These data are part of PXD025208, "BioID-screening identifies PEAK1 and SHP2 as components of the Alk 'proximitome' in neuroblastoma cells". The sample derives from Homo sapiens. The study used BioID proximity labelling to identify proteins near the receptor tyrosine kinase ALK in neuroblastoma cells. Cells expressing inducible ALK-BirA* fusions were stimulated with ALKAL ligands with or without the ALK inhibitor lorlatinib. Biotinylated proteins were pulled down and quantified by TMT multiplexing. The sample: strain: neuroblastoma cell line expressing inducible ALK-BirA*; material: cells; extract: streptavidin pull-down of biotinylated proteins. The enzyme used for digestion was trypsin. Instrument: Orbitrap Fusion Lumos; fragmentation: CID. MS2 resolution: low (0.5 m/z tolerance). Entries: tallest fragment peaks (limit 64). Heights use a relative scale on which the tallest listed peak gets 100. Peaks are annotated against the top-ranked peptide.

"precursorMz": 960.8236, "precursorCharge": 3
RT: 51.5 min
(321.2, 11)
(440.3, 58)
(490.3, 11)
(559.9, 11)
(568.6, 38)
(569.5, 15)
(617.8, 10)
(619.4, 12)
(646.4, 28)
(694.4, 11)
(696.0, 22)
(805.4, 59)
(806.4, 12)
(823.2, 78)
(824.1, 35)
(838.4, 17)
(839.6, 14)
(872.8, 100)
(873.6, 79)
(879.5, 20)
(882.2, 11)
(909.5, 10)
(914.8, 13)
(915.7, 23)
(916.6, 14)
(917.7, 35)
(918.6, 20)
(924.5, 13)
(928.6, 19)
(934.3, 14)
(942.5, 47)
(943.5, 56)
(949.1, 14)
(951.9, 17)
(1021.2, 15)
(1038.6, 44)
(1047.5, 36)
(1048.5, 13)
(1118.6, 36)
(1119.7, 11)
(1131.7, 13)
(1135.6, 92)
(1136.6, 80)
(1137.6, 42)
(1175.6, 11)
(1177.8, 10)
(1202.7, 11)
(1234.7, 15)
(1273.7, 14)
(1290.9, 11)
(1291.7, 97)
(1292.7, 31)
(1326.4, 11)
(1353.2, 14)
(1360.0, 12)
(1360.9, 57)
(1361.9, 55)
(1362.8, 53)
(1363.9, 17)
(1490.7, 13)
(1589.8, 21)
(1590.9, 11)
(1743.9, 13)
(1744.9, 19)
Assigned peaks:
m/z 879.5: y6
m/z 440.3: y6(2+)
m/z 1291.7: y10
m/z 696.0: y11(2+)
m/z 882.2: y15(2+)
m/z 917.7: y16(2+)
m/z 1038.6: y18(2+)
m/z 1131.7: y20(2+)
m/z 490.3: b2
m/z 619.4: b3
m/z 805.4: b5
m/z 1047.5: b7
m/z 1118.6: b8
m/z 559.9: b8(2+)
m/z 1175.6: b9
m/z 1490.7: b12
m/z 1589.8: b13
m/z 1273.7: y10-18
m/z 1744.9: y15-18
m/z 1021.2: b18-18(2+)
m/z 646.4: y3-18 or y10(2+)
m/z 806.4: b5 13C
m/z 1048.5: b7 13C
m/z 1119.7: b8 13C
m/z 1292.7: y10 13C
m/z 1590.9: b13 13C
Candidate sequences:
* [+304.2071]-GQEADLEAGGEEVPEAN[+0.9840]GSAGK[+304.2071]R (probable, 95%)
Formula: C107[13C]14H196N30[15N]4O46 | Calculated monoisotopic mass: 2879.4394 Da | Matched intensity: 36% | Protein: Cell growth-regulating nucleolar protein (LYAR, Q9NX58) | Residues: 226-248 | Species: Homo sapiens